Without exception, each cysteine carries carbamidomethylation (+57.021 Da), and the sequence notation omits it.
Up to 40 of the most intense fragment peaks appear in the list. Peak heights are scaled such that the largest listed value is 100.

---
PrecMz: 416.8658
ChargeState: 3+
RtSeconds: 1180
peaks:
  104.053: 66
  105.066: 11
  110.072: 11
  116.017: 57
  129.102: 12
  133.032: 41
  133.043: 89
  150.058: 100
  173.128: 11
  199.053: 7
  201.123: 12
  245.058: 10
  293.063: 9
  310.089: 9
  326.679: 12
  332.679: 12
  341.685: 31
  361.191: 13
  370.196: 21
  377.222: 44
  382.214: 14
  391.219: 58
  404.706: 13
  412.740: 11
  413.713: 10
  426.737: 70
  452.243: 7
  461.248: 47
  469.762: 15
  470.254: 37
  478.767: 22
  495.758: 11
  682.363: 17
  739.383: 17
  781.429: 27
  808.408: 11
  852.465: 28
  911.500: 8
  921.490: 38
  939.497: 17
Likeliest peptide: ISHRSTVASCM - near certain
Elemental formula: C49H85N17O17S2
Calculated monoisotopic mass: 1247.5751 Da
Precursor mass error: +0.4 ppm
Share of listed intensity explained: 67%
Bonds covered: 6 of 10
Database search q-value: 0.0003
Precursor neutral mass: 1247.576 Da
Specificity: one end was not made by the enzyme
Order taken from the database: I1-S2, H3-T6
Peak assignments: M immonium 104.053, H immonium 110.072, C(cam) immonium 133.043, y1 150.058, a2 173.128, b2 201.123, y2 310.089, b6-18^2+ 332.679, b6^2+ 341.685, b7-18^2+ 382.214, b7^2+ 391.219, b8^2+ 426.737, b9-18^2+ 461.248, b9^2+ 470.254, b6 682.363, b7 781.429, b8 852.465, a9 911.500, b9-18 921.490, b9 939.497

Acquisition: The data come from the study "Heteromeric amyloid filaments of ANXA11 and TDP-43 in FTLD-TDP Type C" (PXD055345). The sample analysed here came from Homo sapiens. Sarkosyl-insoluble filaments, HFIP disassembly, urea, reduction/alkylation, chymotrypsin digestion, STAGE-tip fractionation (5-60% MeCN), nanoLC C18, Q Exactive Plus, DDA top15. Recorded for this sample: material: prefrontal cortex, sarkosyl-insoluble filament extract; clinical group: FTLD-TDP type C; extract: sarkosyl-insoluble, chymotrypsin digest; fraction: 3. The peptides result from digestion with chymotrypsin. Measured on Q Exactive Plus (HCD).